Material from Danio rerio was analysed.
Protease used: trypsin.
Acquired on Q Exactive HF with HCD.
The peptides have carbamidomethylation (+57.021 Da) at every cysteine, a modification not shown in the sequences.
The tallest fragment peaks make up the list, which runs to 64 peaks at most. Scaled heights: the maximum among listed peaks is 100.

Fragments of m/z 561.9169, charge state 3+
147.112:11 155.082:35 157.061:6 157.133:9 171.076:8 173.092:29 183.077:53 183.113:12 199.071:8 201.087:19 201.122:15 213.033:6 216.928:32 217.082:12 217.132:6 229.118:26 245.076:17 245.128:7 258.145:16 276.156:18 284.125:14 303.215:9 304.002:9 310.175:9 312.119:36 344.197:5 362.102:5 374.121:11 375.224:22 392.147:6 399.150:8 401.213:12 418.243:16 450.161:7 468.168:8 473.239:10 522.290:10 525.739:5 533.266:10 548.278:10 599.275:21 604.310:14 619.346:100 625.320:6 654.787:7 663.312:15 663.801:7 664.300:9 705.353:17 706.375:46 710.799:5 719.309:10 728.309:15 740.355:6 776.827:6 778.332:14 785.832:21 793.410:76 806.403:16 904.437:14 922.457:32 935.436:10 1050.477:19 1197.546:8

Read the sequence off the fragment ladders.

From precursor m/z 561.9169 and charge 3+, the neutral mass comes to 1682.729 Da.

y series | from C-terminus | start H2O + H+ (19.018):
y1 147.112: +128.094 = K
y2 303.215: +156.103 = R
y3 418.243: +115.028 = D
y4 533.266: +115.023 = D
y5 604.310: +71.044 = A
y6 705.353: +101.043 = T
y7 806.403: +101.050 = T
y8 935.436: +129.033 = E
y9 1050.477: +115.041 = D
y10 1197.546: +147.069 = F
Beyond the last y ion, up to the whole peptide (MH+): 486.19 = an unread stretch

These steps get as far as <486.19>FDETTADDRK, leaving the gaps open.

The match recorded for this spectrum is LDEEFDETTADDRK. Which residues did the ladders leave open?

486.19 = LDEE (calculated 486.196)
The peptide's calculated mass is 1682.727 Da.

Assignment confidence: 0.99
What each peak is: y1 at 147.112, y2 at 303.215, y3 at 418.243, y4 at 533.266, y5 at 604.310, y6 at 705.353, y7 at 806.403, y8 at 935.436, y9 at 1050.477, y9^2+ at 525.739, y10 at 1197.546, y10^2+ at 599.275, y11^2+ at 663.801, y12^2+ at 728.309, y13^2+ at 785.832, b2 at 229.118, y3-NH3 at 401.213, y11-H2O^2+ at 654.787, y12-H2O^2+ at 719.309, y13-H2O^2+ at 776.827, a2 at 201.122, internal-DEE at 374.121, internal-EFD at 392.147, y11^2+ isotope at 664.300
Probable second peptide in the scan: EAESSPFVEK (2+), giving b2 at 201.087, y2 at 276.156, y3 at 375.224, y4 at 522.290, y5 at 619.346, y6 at 706.375, y7 at 793.410, y8 at 922.457